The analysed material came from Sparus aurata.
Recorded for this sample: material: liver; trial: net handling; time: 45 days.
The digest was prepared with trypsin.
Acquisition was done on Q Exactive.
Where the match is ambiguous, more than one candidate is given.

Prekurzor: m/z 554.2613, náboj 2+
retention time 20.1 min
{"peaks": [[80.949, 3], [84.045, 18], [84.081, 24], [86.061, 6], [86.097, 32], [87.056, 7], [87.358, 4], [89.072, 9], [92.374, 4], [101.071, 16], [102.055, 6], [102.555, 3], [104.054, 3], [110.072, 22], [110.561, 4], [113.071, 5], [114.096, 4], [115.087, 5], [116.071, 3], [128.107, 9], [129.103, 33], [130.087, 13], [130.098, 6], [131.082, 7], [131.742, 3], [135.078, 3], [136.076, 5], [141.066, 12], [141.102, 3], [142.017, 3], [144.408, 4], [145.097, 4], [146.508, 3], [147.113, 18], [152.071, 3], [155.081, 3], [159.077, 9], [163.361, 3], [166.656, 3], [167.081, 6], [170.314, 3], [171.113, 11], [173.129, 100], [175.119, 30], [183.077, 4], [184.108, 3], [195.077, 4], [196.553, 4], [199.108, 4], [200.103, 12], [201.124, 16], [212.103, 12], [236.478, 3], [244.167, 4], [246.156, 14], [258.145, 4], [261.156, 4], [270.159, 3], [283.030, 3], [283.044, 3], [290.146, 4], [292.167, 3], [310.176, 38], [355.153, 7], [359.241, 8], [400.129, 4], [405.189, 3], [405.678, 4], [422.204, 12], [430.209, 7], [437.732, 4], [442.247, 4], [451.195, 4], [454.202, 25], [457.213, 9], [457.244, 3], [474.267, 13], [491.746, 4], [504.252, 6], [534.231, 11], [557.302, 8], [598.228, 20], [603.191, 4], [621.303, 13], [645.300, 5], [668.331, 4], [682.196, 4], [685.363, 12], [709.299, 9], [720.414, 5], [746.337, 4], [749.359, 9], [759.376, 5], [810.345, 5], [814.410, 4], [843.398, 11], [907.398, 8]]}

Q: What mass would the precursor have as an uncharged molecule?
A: The expression (m/z − 1.00728) × 2 evaluates to 1106.508 Da.

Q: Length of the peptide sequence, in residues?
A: 9 residues.

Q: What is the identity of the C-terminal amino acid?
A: That is lysine (K).

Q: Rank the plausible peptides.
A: SIPTHM(+15.99)DYK [0.95]

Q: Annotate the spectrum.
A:
147.113	y1
310.176	y2
709.299	y5
355.153	y5^2
810.345	y6
405.678	y6^2
907.398	y7
454.202	y7^2
201.124	b2
129.103	y1-H2O
130.087	y1-NH3
292.167	y2-H2O
645.300	y5-CH4SO
843.398	y7-CH4SO
422.204	y7-CH4SO^2
173.129	a2
400.129	HM(+15.99)D internal
598.228	PTHM(+15.99)D internal
84.081	imm. K-NH3
86.097	imm. L/I
104.054	imm. M
110.072	imm. H
136.076	imm. Y

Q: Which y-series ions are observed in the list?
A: y1, y2, y5, y6 and y7.

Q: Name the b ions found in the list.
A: b2.